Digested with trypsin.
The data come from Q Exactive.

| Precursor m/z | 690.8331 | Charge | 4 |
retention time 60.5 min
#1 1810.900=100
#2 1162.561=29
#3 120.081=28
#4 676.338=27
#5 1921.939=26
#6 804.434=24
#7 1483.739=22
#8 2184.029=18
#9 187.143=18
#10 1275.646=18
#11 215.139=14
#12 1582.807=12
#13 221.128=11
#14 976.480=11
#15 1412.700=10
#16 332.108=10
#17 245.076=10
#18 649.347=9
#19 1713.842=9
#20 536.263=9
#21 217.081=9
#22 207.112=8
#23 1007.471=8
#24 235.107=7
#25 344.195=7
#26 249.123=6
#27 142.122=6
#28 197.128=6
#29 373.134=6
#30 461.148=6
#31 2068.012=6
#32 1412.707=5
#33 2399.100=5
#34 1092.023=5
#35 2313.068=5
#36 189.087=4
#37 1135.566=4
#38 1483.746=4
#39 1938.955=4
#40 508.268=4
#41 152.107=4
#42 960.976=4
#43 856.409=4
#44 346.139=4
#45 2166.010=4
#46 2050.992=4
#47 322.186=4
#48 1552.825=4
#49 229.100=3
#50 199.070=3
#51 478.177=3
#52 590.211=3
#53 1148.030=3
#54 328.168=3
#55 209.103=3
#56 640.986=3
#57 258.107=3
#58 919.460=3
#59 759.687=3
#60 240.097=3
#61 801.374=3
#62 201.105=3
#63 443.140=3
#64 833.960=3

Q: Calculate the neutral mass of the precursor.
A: By the relation M = (m/z − 1.00728) × 4, M is 2759.303 Da.

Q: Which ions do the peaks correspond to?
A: immonium F at 120.08, a2 at 187.14, int. SE-CO at 189.09, b2-H2O at 197.13, int. SE-H2O at 199.07, int. PM-CO at 201.11, int. FS-CO at 207.11, int. AH at 209.10, b2 at 215.14, int. SE at 217.08, int. TF-CO at 221.13, int. PM at 229.10, int. FS at 235.11, int. EQ-H2O at 240.10, int. ED at 245.08, int. TF at 249.12, int. EQ at 258.11, y2 at 322.19, int. PMV at 328.17, int. SED at 332.11, b3-H2O at 344.20, int. DEQ at 373.13, int. SEDE at 461.15, int. AHIW at 508.27, int. PMVAH at 536.26, int. PMVAHI at 649.35, y5 at 676.34, y6 at 804.43, y7 at 919.46, y16-H2O^2 at 960.98, y8 at 976.48, y18^2 at 1092.02, y19-NH3^2 at 1148.03, y9 at 1162.56, y10 at 1275.65, y11 at 1412.71, y12 at 1483.75, y13 at 1582.81, y14 at 1713.84, y15 at 1810.90, y16-NH3 at 1921.94, y16 at 1938.96, y17-NH3 at 2050.99, y17 at 2068.01, y18-NH3 at 2166.01, y20 at 2399.10

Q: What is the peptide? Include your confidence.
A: LTFSEDEQPMVAHIWGDKPEQFR
Posterior probability: 0.99
Lower-ranked matches: -

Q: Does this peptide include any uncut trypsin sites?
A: Missed cleavages: none.

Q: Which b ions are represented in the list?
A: b2.

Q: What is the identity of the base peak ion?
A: That's y15 at m/z 1810.900, in other words the last 15 residues (PMVAHIWGDKPEQFR), charge 1+.